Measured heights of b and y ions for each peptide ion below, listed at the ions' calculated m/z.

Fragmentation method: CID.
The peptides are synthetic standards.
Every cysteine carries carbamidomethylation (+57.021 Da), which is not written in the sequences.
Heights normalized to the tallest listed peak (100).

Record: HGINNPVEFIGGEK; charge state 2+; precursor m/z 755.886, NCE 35
1373.706;36.2% y13
1364.659;12.8% b13
1316.684;33.0% y12
1235.617;4.3% b12
1203.600;50.0% y11
1178.595;9.6% b11
1121.574;36.2% b10
1089.557;30.9% y10
1008.490;23.4% b9
975.515;100.0% y9
878.462;7.4% y8
861.421;30.9% b8
779.393;22.3% y7
732.379;16.0% b7
687.357;5.3% y13++
682.833;2.1% b13++
650.351;50.0% y6
633.310;3.2% b6
618.312;2.1% b12++
602.304;2.1% y11++
589.801;1.1% b11++
561.291;2.1% b10++
545.282;1.1% y10++
536.258;39.4% b5
504.749;5.3% b9++
503.282;20.2% y5
488.261;1.1% y9++
431.214;2.1% b8++
422.215;14.9% b4
390.198;44.7% y4
366.693;1.1% b7++
333.177;6.4% y3
308.172;12.8% b3
276.155;3.2% y2

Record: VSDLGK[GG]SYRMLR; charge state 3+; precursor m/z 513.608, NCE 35
825.440;3.0% y6
720.375;73.0% y11++
714.378;3.0% b6
682.853;2.0% b11++
676.859;100.0% y10++
626.311;2.0% b10++
619.345;30.0% y9++
575.345;1.0% y4
562.803;77.0% y8++
560.791;2.0% b9++
534.293;10.0% y7++
482.740;2.0% b8++
472.240;3.0% b5
419.243;1.0% y3
415.219;5.0% b4
413.224;12.0% y6++
401.209;2.0% b7++
369.708;3.0% y5++
357.693;2.0% b6++
302.135;10.0% b3
288.203;1.0% y2
187.108;7.0% b2
175.119;2.0% y1

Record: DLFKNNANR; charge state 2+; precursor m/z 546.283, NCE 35
917.448;2.0% b8
863.448;17.0% y7
803.405;2.0% b7
732.367;1.0% b6
716.380;43.0% y6
618.325;5.0% b5
588.285;100.0% y5
504.282;2.0% b4
488.770;72.0% y8++
474.242;21.0% y4
459.227;1.0% b8++
432.228;97.0% y7++
376.187;8.0% b3
360.199;6.0% y3
358.694;29.0% y6++
289.162;4.0% y2
229.118;15.0% b2
175.119;5.0% y1

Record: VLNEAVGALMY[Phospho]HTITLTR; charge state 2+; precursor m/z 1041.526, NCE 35
1907.934;3.0% b17
1806.886;6.0% b16
1693.802;6.0% b15
1626.807;7.0% y14
1592.754;15.0% b14
1555.770;29.0% y13
1479.670;13.0% b13
1456.702;100.0% y12
1399.680;29.0% y11
1378.623;11.0% b12
1328.643;56.0% y10
1241.564;17.0% b11
1215.559;52.0% y9
1084.519;37.0% y8
998.534;18.0% b10
991.992;12.0% y17++
954.470;4.0% b17++
935.450;49.0% y16++
903.947;6.0% b16++
878.429;14.0% y15++
867.493;17.0% b9
847.405;6.0% b15++
841.489;34.0% y7
813.907;13.0% y14++
778.389;29.0% y13++
754.409;11.0% b8
740.339;7.0% b13++
728.855;13.0% y12++
704.430;16.0% y6
700.344;4.0% y11++
689.815;2.0% b12++
683.372;5.0% b7
664.825;3.0% y10++
626.351;8.0% b6
608.283;5.0% y9++
603.382;11.0% y5
527.282;14.0% b5
490.298;29.0% y4
456.245;4.0% b4
389.251;9.0% y3
327.203;1.0% b3

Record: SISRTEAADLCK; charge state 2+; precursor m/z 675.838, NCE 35
1204.563;22.0% b11
1150.552;4.0% y10
1044.532;45.0% b10
931.448;100.0% b9
907.419;5.0% y8
816.421;15.0% b8
806.371;2.0% y7
745.384;7.0% b7
632.322;8.0% y11++
606.292;5.0% y5
602.785;4.0% b11++
575.780;7.0% y10++
545.304;4.0% b5
535.254;9.0% y4
532.264;2.0% y9++
522.770;4.0% b10++
466.228;4.0% b9++
444.257;4.0% b4
420.228;37.0% y3
307.143;18.0% y2

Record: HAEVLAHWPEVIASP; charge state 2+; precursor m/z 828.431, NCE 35
1453.759;2.0% b13
1382.722;2.0% b12
1269.637;7.0% b11
1170.569;1.0% b10
944.474;6.0% b8
898.467;2.0% y8
770.899;100.0% b14++
758.394;3.0% b7
727.383;36.0% b13++
712.388;3.0% y7
691.864;26.0% b12++
635.322;13.0% b11++
621.336;3.0% b6
585.788;3.0% b10++
550.298;1.0% b5

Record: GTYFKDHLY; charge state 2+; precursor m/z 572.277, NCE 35
985.478;9.0% y7
962.473;5.0% b8
849.389;47.0% b7
822.414;26.0% y6
712.330;4.0% b6
675.346;14.0% y5
597.303;1.0% b5
547.251;7.0% y4
543.766;3.0% y8++
493.243;42.0% y7++
481.740;100.0% b8++
469.208;3.0% b4
432.224;3.0% y3
425.198;32.0% b7++
411.711;10.0% y6++
322.140;2.0% b3
295.165;11.0% y2
182.081;2.0% y1

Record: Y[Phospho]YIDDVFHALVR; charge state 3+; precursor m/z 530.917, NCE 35
1317.555;1.0% b10
996.375;8.0% b7
956.531;4.0% y8
849.307;19.0% b6
841.504;5.0% y7
750.238;48.0% b5
742.436;26.0% y6
708.815;11.0% b11++
674.356;16.0% y11++
659.281;12.0% b10++
635.211;16.0% b4
602.739;31.0% b9++
595.367;61.0% y5
592.825;95.0% y10++
567.221;25.0% b8++
536.283;10.0% y9++
520.184;23.0% b3
478.769;44.0% y8++
458.309;100.0% y4
421.256;86.0% y7++
407.100;72.0% b2
387.271;34.0% y3
371.722;28.0% y6++
298.187;73.0% y5++
274.187;10.0% y2
229.658;3.0% y4++
175.119;32.0% y1

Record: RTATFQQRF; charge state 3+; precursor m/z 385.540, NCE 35
725.373;1.1% y5
705.368;1.1% b6
578.305;58.3% y4
577.309;30.8% b5
495.267;30.8% b8++
450.246;100.0% y3
430.241;46.1% b4
417.217;7.7% b7++
413.714;5.5% y6++
363.190;16.5% y5++
353.188;38.5% b6++
329.193;7.7% b3
322.187;13.2% y2
289.656;53.9% y4++
289.158;14.3% b5++
258.156;2.2% b2
225.627;6.6% y3++
215.624;2.2% b4++
166.086;9.9% y1
129.582;9.9% b2++

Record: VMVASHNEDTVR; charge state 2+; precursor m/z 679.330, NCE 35
1183.541;6.0% b11
1127.544;20.0% y10
1084.473;4.0% b10
1028.476;48.0% y9
983.425;37.0% b9
957.438;69.0% y8
870.406;43.0% y7
868.398;8.0% b8
739.356;6.0% b7
733.348;52.0% y6
629.796;33.0% y11++
625.313;15.0% b6
619.305;13.0% y5
564.276;100.0% y10++
542.740;3.0% b10++
514.741;44.0% y9++
490.262;10.0% y4
488.254;4.0% b5
479.223;16.0% y8++
435.707;15.0% y7++
434.703;3.0% b8++
401.222;5.0% b4
375.235;36.0% y3
330.185;14.0% b3
313.160;1.0% b6++
274.187;2.0% y2
231.116;12.0% b2

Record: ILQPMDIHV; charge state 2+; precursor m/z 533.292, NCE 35
952.492;2.0% y8
948.497;8.0% b8
839.408;19.0% y7
811.438;1.0% b7
711.349;100.0% y6
698.354;5.0% b6
614.297;2.0% y5
583.327;1.0% b5
483.256;54.0% y4
476.750;9.0% y8++
474.752;46.0% b8++
452.287;12.0% b4
420.208;41.0% y7++
368.229;10.0% y3
356.178;6.0% y6++
355.234;41.0% b3
307.652;1.0% y5++
255.145;6.0% y2
242.132;3.0% y4++
227.175;18.0% b2